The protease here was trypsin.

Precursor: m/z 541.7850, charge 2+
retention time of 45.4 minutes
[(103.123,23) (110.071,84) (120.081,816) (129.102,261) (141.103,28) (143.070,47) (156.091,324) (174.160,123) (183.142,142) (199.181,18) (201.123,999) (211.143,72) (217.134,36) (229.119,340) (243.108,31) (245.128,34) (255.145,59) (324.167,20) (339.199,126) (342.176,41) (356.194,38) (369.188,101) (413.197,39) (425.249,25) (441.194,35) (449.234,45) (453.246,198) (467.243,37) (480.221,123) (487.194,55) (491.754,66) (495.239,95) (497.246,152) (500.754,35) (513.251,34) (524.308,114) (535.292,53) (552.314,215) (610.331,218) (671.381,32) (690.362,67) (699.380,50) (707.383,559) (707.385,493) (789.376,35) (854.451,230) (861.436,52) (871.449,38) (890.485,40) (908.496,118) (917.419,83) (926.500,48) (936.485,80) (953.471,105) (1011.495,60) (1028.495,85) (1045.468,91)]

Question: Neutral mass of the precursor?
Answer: Multiplying (m/z − 1.00728) by 2 gives a neutral mass of 1081.555 Da.

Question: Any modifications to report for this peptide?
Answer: No, nothing to report.

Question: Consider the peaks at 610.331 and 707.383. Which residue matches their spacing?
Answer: Delta = 97.052; match: proline (P) (residue mass 97.053).

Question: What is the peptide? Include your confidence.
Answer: DIFPLQNVH, probability 99%

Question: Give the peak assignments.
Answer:
  110.07 Imm-H
  120.08 Imm-F
  201.12 a2
  211.14 internal PL
  217.13 internal FP-CO
  229.12 b2
  243.11 internal QN
  245.13 internal FP
  255.15 y2
  342.18 internal QNV
  356.19 internal LQN
  369.19 y3
  453.25 internal PLQN
  480.22 y4-NH3
  497.25 y4
  552.31 internal PLQNV
  610.33 y5
  690.36 y6-NH3
  707.38 y6
  854.45 y7

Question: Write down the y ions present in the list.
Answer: y2, y3, y4, y5, y6 and y7.

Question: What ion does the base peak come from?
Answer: The ion at m/z 201.123 is a2, corresponding to the first 2 residues (DI), charge 1+, minus CO.

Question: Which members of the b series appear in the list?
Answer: b2.